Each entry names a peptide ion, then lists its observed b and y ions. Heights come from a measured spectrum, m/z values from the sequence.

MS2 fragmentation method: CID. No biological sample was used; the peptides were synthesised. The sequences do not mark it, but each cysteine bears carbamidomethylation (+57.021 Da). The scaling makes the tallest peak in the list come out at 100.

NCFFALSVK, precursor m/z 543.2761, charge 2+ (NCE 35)
	223.6523 [1] = y4++
	246.1812 [3] = y2
	259.1708 [1] = y5++
	275.0808 [36] = b2
	333.2133 [20] = y3
	406.2393 [1] = y7++
	422.1493 [18] = b3
	446.2973 [10] = y4
	486.2546 [17] = y8++
	517.3344 [17] = y5
	569.2177 [5] = b4
	640.2548 [3] = b5
	664.4028 [41] = y6
	753.3389 [7] = b6
	811.4713 [100] = y7
	840.3709 [2] = b7
	939.4393 [1] = b8
	971.5019 [1] = y8

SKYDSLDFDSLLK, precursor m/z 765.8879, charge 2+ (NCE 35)
	216.1343 [3] = b2
	260.1969 [4] = y2
	373.2809 [2] = y3
	379.1976 [14] = b3
	405.1874 [1] = b7++
	419.2213 [1] = y7++
	460.3130 [28] = y4
	475.7633 [1] = y8++
	494.2245 [23] = b4
	519.2793 [1] = y9++
	536.2351 [1] = b9++
	575.3399 [9] = y5
	581.2566 [5] = b5
	636.2932 [2] = b11++
	658.3245 [2] = y11++
	692.8352 [2] = b12++
	694.3406 [15] = b6
	722.3719 [53] = y12++
	722.4083 [53] = y6
	809.3676 [24] = b7
	837.4352 [47] = y7
	950.5193 [25] = y8
	956.4360 [5] = b8
	1037.5514 [54] = y9
	1071.4629 [25] = b9
	1152.5782 [56] = y10
	1158.4950 [3] = b10
	1271.5790 [11] = b11
	1315.6416 [100] = y11
	1384.6631 [13] = b12
	1443.7366 [1] = y12

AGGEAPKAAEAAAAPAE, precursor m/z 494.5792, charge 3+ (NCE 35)
	148.0604 [9] = y1
	186.0873 [1] = b3
	219.0975 [4] = y2
	306.1610 [1] = b7++
	315.1299 [4] = b4
	316.1503 [59] = y3
	377.1981 [3] = b9++
	386.1670 [6] = b5
	387.1874 [9] = y4
	441.7194 [16] = b10++
	458.2245 [17] = y5
	477.2380 [22] = b11++
	483.2198 [3] = b6
	500.2589 [1] = y11++
	512.7565 [59] = b12++
	529.2617 [9] = y6
	548.2751 [68] = b13++
	548.7853 [59] = y12++
	583.7936 [100] = b14++
	584.3038 [82] = y13++
	600.2988 [6] = y7
	611.3148 [7] = b7
	632.3200 [30] = b15++
	648.8251 [2] = y14++
	667.8386 [50] = b16++
	677.3359 [3] = y15++
	682.3519 [2] = b8
	705.8466 [1] = y16++
	729.3414 [1] = y8
	753.3890 [3] = b9
	800.3785 [1] = y9
	871.4156 [1] = y10
	882.4316 [3] = b10
	953.4687 [2] = b11
	1024.5059 [1] = b12
	1095.5430 [3] = b13
	1096.5634 [2] = y12
	1166.5801 [4] = b14
	1167.6005 [2] = y13

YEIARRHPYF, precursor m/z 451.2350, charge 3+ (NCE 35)
	166.0863 [5] = y1
	282.1343 [1] = y4++
	293.1132 [10] = b2
	317.1714 [1] = b5++
	329.1496 [1] = y2
	360.1848 [1] = y5++
	395.2219 [1] = b6++
	406.1973 [1] = b3
	426.2024 [8] = y3
	438.2354 [1] = y6++
	463.7514 [22] = b7++
	473.7539 [7] = y7++
	477.2344 [1] = b4
	512.2778 [2] = b8++
	530.2960 [100] = y8++
	563.2612 [1] = y4
	593.8094 [52] = b9++
	594.8173 [28] = y9++
	633.3355 [1] = b5
	719.3624 [1] = y5
	789.4366 [1] = b6
	946.5006 [1] = y7

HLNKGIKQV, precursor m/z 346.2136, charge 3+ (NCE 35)
	118.0863 [12] = y1
	126.0788 [1] = b2++
	183.1002 [7] = b3++
	244.1656 [3] = y4++
	246.1448 [11] = y2
	247.1477 [9] = b4++
	251.1503 [36] = b2
	272.6763 [33] = y5++
	275.6584 [16] = b5++
	336.7238 [14] = y6++
	365.1932 [11] = b3
	374.2398 [46] = y3
	393.7452 [16] = y7++
	396.2480 [78] = b7++
	450.2873 [51] = y8++
	460.2773 [100] = b8++
	487.3239 [17] = y4
	493.2881 [47] = b4
	544.3453 [38] = y5
	550.3096 [1] = b5
	663.3937 [5] = b6
	672.4403 [1] = y6
	791.4886 [2] = b7

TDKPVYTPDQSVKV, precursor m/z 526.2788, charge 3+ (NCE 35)
	173.0921 [1] = b3++
	173.1284 [1] = y3++
	217.0819 [4] = b2
	246.1812 [14] = y2
	280.6738 [1] = y5++
	345.1768 [4] = b3
	345.2496 [4] = y3
	352.6843 [4] = b6++
	386.7136 [100] = y7++
	403.2082 [43] = b7++
	432.2816 [5] = y4
	437.2375 [17] = y8++
	442.2296 [3] = b4
	451.7346 [2] = b8++
	509.2480 [14] = b9++
	518.7691 [1] = y9++
	541.2980 [7] = b5
	560.3402 [5] = y5
	568.3033 [1] = y10++
	573.2773 [2] = b10++
	616.7933 [2] = b11++
	616.8297 [2] = y11++
	666.3275 [18] = b12++
	675.3672 [7] = y6
	680.8772 [8] = y12++
	704.3614 [19] = b6
	730.3750 [17] = b13++
	738.3907 [1] = y13++
	772.4199 [67] = y7
	805.4091 [38] = b7
	873.4677 [4] = y8
	902.4618 [1] = b8
	1017.4888 [1] = b9
	1036.5310 [1] = y9
	1135.5994 [1] = y10
	1145.5474 [1] = b10
	1232.5793 [1] = b11
	1232.6521 [1] = y11
	1331.6478 [1] = b12

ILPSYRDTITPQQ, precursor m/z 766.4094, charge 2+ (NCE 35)
	227.1754 [1] = b2
	275.1350 [1] = y2
	324.2282 [1] = b3
	372.1878 [23] = y3
	411.2602 [1] = b4
	423.2294 [1] = b7++
	473.2354 [25] = y4
	530.2953 [1] = b9++
	561.2829 [1] = y9++
	574.3235 [1] = b5
	580.8192 [3] = b10++
	586.3195 [1] = y5
	629.3455 [1] = b11++
	653.3253 [100] = y11++
	687.3672 [1] = y6
	693.3748 [4] = b12++
	709.8674 [2] = y12++
	730.4246 [2] = b6
	802.3941 [1] = y7
	845.4516 [1] = b7
	946.4993 [2] = b8
	958.4952 [4] = y8
	1059.5834 [35] = b9
	1121.5586 [1] = y9
	1160.6310 [48] = b10
	1208.5906 [1] = y10
	1257.6837 [1] = b11
	1305.6433 [6] = y11
	1385.7423 [2] = b12

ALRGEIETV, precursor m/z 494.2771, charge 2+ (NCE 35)
	185.1284 [1] = b2
	219.1339 [31] = y2
	320.6925 [1] = b6++
	341.2296 [3] = b3
	348.1765 [8] = y3
	385.2138 [3] = b7++
	398.2510 [1] = b4
	402.2165 [1] = y7++
	435.7376 [100] = b8++
	458.7585 [1] = y8++
	461.2606 [2] = y4
	527.2936 [6] = b5
	590.3032 [1] = y5
	640.3777 [22] = b6
	647.3246 [2] = y6
	769.4203 [61] = b7
	803.4258 [2] = y7
	870.4680 [21] = b8
	916.5098 [1] = y8